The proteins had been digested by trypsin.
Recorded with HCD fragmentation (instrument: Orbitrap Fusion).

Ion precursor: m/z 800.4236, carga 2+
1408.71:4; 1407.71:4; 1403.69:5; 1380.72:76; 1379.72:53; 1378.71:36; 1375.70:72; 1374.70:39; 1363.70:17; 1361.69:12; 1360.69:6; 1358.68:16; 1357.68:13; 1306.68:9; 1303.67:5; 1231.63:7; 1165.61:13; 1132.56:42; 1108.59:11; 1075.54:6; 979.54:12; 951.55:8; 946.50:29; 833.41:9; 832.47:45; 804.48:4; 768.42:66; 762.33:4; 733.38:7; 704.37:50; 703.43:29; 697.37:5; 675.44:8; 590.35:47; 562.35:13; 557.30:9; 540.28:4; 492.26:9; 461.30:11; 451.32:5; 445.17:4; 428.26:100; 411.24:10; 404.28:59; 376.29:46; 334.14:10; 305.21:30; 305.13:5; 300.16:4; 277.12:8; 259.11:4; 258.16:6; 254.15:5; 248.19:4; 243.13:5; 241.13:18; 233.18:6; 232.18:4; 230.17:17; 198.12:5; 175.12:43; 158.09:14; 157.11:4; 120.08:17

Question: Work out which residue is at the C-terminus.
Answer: It is arginine (R).

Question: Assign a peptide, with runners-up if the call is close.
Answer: [TMTpro]-VGEIEFEGLM[Oxidation]R
Probability correct: 99%

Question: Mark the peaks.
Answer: 120.08 (immonium F) | 157.11 (y1-H2O) | 158.09 (y1-NH3) | 175.12 (y1) | 258.16 (y2-CH4SO) | 300.16 (int. GEI) | 305.13 (y2-NH3) | 305.21 (cleaved tag) | 334.14 (int. FEG) | 376.29 (a1) | 404.28 (b1) | 428.26 (y4-CH4SO) | 461.30 (b2) | 492.26 (y4) | 557.30 (y5-CH4SO) | 562.35 (a3) | 590.35 (b3) | 675.44 (a4) | 703.43 (b4) | 704.37 (y6-CH4SO) | 768.42 (precursor-CH4SO²⁺) | 804.48 (a5) | 832.47 (b5) | 833.41 (y7-CH4SO) | 946.50 (y8-CH4SO) | 951.55 (a6) | 979.54 (b6) | 1075.54 (y9-CH4SO) | 1108.59 (b7) | 1132.56 (y10-CH4SO) | 1165.61 (b8) | 1407.71 (b10-H2O) | 1408.71 (b10-H2O M+1)

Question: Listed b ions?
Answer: b1, b2, b3, b4, b5, b6, b7 and b8.